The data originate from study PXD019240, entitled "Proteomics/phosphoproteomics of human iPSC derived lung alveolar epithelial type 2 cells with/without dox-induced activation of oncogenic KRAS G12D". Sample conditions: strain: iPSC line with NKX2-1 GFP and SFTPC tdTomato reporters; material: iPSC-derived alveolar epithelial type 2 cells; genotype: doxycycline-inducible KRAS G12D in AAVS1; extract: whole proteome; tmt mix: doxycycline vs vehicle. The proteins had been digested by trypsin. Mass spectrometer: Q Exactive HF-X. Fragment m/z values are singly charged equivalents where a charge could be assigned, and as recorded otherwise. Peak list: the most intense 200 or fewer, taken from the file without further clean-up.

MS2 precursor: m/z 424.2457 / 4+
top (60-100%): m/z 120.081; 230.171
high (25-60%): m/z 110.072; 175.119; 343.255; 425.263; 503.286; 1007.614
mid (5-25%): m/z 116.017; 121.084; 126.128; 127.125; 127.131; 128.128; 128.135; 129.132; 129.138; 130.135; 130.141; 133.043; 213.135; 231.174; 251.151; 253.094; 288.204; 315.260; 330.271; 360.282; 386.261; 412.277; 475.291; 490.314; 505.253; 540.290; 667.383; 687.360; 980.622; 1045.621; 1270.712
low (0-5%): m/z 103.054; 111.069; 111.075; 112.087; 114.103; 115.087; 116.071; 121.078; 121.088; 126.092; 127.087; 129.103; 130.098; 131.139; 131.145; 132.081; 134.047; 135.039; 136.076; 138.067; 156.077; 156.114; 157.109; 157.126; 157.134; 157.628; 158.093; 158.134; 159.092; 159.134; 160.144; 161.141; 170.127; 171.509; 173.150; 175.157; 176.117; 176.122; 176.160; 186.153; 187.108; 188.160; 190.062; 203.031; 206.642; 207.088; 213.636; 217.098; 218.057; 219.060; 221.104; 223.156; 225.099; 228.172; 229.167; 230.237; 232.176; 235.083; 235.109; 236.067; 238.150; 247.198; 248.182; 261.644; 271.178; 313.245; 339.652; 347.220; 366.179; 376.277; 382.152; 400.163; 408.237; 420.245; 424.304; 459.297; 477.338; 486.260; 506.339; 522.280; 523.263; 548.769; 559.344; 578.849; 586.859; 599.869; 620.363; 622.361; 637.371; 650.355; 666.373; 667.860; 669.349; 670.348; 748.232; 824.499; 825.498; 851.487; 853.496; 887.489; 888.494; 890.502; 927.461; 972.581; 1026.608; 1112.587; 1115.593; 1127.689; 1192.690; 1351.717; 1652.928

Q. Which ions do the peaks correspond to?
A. y1 +R at 175.119; y2 +L at 288.204; y3++ +H at 213.135; y4 +D at 540.290; y5 +F at 687.360; y8 +C[Carbamidomethyl]FK[TMT6plex] at 1351.717; b1 +[TMT6plex]-I at 343.255; b2 +C[Carbamidomethyl] at 503.286; b3 +F at 650.355; b4 +K[TMT6plex] at 1007.614; y1-H2O at 157.109; y1-NH3 at 158.093; y2-NH3 at 271.178; y3-NH3 at 408.237; y4-H2O at 522.280; y4-NH3 at 523.263; y4-H2O++ at 261.644; y5-H2O at 669.349; y6-H2O at 1026.608; a1 at 315.260; a2 at 475.291; a3 at 622.361; internal-HL-CO at 223.156; internal-DH-CO at 225.099; internal-HL at 251.151; internal-DH at 253.094; internal-DHL at 366.179; internal-FDH at 400.163; internal-K[TMT6plex]FD at 620.363; immonium H at 110.072; immonium R-NH3 at 112.087; immonium F at 120.081; immonium C(cam) at 133.043; cleaved tag at 230.171; reporter ion at 126.128; reporter ion at 127.125; reporter ion at 127.131; reporter ion at 128.128; reporter ion at 128.135; reporter ion at 129.132; reporter ion at 129.138; reporter ion at 130.135; reporter ion at 130.141; reporter ion at 131.139; reporter ion at 131.145; immonium H M+1 at 111.075; immonium F M+1 at 121.084; immonium C(cam) M+1 at 134.047; y1 M+1 at 176.122; y3++ M+1 at 213.636; cleaved tag M+1 at 231.174; cleaved tag M+2 at 232.176; y5-H2O M+1 at 670.348

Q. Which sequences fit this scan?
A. [TMT6plex]-IC[Carbamidomethyl]FK[TMT6plex]FDHLR
Reliability: 99%